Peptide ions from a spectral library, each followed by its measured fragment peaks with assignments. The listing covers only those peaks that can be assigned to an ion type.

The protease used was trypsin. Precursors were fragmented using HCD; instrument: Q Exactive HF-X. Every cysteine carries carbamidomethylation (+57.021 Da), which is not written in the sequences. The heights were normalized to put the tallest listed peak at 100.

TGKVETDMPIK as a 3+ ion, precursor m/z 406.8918
102.0569|16% immonium E
104.0546|23% immonium M
129.1044|100% y1-H2O
130.0884|27% y1-NH3
147.1150|51% y1
179.1315|7% y3 2+
260.2006|10% y2
357.2556|46% y3
386.2488|10% b4
488.2978|17% y4
515.2912|6% b5
559.3105|8% y10 2+
603.3302|10% y5
704.3716|8% y6
731.3683|11% b7
833.4203|9% y7
932.4881|9% y8
Confidence: very high, 99%

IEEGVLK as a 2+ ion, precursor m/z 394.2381
102.0569|9% immonium E
129.1043|50% y1-H2O
130.0883|22% y1-NH3
147.1150|40% y1
187.0738|6% int. EG
215.1423|64% a2
242.1896|10% y2-H2O
243.1373|31% b2
260.2007|45% y2
286.1441|23% int. EGV
316.1184|8% int. EEG
399.2327|5% int. EGVL
415.1882|12% int. EEGV
416.2933|23% y4
527.3271|14% y5-H2O
545.3375|63% y5
656.3714|25% y6-H2O
674.3815|100% y6
Confidence: high, 85%
Other possibilities: IEEVVAK, very low, 10%; LEDGLIK, very low, 5%

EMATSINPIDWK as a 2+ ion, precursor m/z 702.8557
102.0568|9% a1
104.0546|7% immonium M
129.1042|10% y1-H2O
130.0885|7% y1-NH3
145.0993|20% int. AT-CO
147.1150|20% y1
155.0839|9% int. AT-H2O
159.0939|9% immonium W
171.0791|10% int. TS-H2O
173.0947|18% int. AT
173.1310|10% int. SI-CO
189.0900|6% int. TS
200.1423|6% int. IN-CO
201.1264|8% int. SI
228.1377|7% int. IN
233.0988|93% a2
243.0835|22% b2-H2O
261.0941|56% b2
314.1214|33% b3-H2O
315.1732|7% int. SIN
316.1699|6% y2-NH3
325.1909|7% int. INP
326.1751|22% int. PID
332.1320|17% b3
333.1968|62% y2
415.1703|31% b4-H2O
440.2213|20% int. NPID
448.2254|41% y3
502.2013|10% b5-H2O
512.2582|7% int. PIDW
561.3115|5% y4
563.8069|5% y10-H2O 2+
640.3508|11% y5-H2O
658.3652|100% y5
755.3879|8% y6-NH3
772.4099|76% y6
885.4951|35% y7
972.5285|60% y8
1073.5774|42% y9
1126.5961|5% y10-H2O
1144.6158|44% y10
Confidence: very high, 99%

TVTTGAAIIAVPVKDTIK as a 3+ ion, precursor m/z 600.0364
129.1042|16% y1-H2O
130.0883|7% y1-NH3
143.1198|6% int. AV-CO
147.1149|12% y1
159.0786|3% int. TG
171.1148|3% int. AV
173.1309|100% a2
200.1053|3% int. GAA
201.1262|28% b2
215.1417|5% int. TI
230.1168|5% int. TGA
301.1556|4% int. TGAA
313.1916|4% int. GAAI
331.1670|3% int. TTGA
361.2488|3% y3
400.7527|7% y7 2+
654.3930|5% int. PVKDTI
697.4052|4% b8-H2O
698.4431|6% y14 2+
748.9722|4% y15 2+
799.4886|13% y16 2+
800.4978|35% y7
899.5694|8% y8
970.6100|18% y9
1083.6930|18% y10
1196.7821|5% y11
1267.8219|3% y12
Confidence: very high, 99%

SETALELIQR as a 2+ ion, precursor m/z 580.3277
145.0989|13% int. TA-CO
173.0944|19% int. TA
175.1214|20% y1
189.0896|72% a2
215.1420|15% int. LE-CO
217.0849|84% b2
243.1373|17% int. LE
286.1530|8% y2-NH3
286.1815|5% int. TAL
300.1232|38% b3-H2O
303.1826|18% y2
318.1339|28% b3
371.1603|35% b4-H2O
386.2449|6% y6 2+
389.1725|15% b4
415.2214|6% int. ETAL
416.2682|28% y3
463.2823|11% y8-H2O 2+
484.2463|7% b5-H2O
502.2572|5% b5
529.3524|61% y4
613.2877|5% b6-H2O
640.3837|5% y5-H2O
658.3969|100% y5
771.4825|89% y6
842.5196|58% y7
943.5706|82% y8
Confidence: very high, 99%

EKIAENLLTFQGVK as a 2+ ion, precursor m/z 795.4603
102.0568|14% a1
120.0826|18% immonium F
129.1042|83% y1-H2O
130.0882|10% y1-NH3
147.1148|23% y1
215.1419|14% int. LT
240.1375|100% b2-H2O
258.1483|29% b2
303.2072|21% y3
341.2229|7% int. NLL
353.2231|21% b3-H2O
371.2340|59% b3
424.2617|10% b4-H2O
431.2676|13% y4
442.2717|13% b4
553.3063|6% b5-H2O
571.3214|8% b10-H2O 2+
578.3386|19% y5
679.3877|34% y6
730.9367|10% y13 2+
786.4557|25% precursor-H2O 2+
792.4723|32% y7
905.5582|15% y8
1019.6026|29% y9
1148.6464|27% y10
1219.6842|58% y11
1332.7683|33% y12
Confidence: very high, 99%